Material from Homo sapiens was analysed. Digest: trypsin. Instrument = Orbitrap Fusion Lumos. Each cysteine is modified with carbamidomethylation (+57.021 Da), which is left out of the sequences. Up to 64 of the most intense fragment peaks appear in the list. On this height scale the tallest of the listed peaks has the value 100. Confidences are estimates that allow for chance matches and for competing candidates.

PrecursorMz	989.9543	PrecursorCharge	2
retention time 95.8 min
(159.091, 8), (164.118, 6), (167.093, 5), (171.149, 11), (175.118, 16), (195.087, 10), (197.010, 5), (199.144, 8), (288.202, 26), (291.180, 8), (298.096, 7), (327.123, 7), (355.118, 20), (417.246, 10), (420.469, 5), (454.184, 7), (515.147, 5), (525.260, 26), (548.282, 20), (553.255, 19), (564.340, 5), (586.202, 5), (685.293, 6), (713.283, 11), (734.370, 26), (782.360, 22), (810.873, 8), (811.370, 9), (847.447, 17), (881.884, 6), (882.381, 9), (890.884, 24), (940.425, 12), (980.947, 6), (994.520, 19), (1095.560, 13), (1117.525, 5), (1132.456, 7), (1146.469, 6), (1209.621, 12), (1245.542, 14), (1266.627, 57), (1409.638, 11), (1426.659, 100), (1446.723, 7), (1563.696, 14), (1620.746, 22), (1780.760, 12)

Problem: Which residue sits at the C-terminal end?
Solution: R (arginine).

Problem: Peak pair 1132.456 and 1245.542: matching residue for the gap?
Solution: The separation is 113.086, consistent with leucine or isoleucine (L/I) at residue mass 113.084.

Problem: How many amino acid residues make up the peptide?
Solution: 16 residues long.

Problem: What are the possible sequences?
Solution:
#1 VVCGHCGNTFLWMELR (prob. 0.99)

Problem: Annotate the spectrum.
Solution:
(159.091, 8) Imm-W, (164.118, 6) none, (167.093, 5) int(GH-CO), (171.149, 11) a2, (175.118, 16) y1, (195.087, 10) int(GH), (197.010, 5) none, (199.144, 8) b2, (288.202, 26) y2, (291.180, 8) none, (298.096, 7) int(HC), (327.123, 7) none, (355.118, 20) int(CGH), (417.246, 10) y3, (420.469, 5) none, (454.184, 7) int(VCGH), (515.147, 5) int(CGHC), (525.260, 26) a5, (548.282, 20) y4, (553.255, 19) b5, (564.340, 5) none, (586.202, 5) none, (685.293, 6) a6, (713.283, 11) b6, (734.370, 26) y5, (782.360, 22) y12²⁺, (810.873, 8) y13²⁺, (811.370, 9) y13²⁺ 13C, (847.447, 17) y6, (881.884, 6) y14-H2O²⁺, (882.381, 9) y14-NH3²⁺, (890.884, 24) y14²⁺, (940.425, 12) y15²⁺, (980.947, 6) prec-H2O²⁺, (994.520, 19) y7, (1095.560, 13) y8, (1117.525, 5) none, (1132.456, 7) b10, (1146.469, 6) none, (1209.621, 12) y9, (1245.542, 14) b11, (1266.627, 57) y10, (1409.638, 11) y11-NH3, (1426.659, 100) y11, (1446.723, 7) none, (1563.696, 14) y12, (1620.746, 22) y13, (1780.760, 12) y14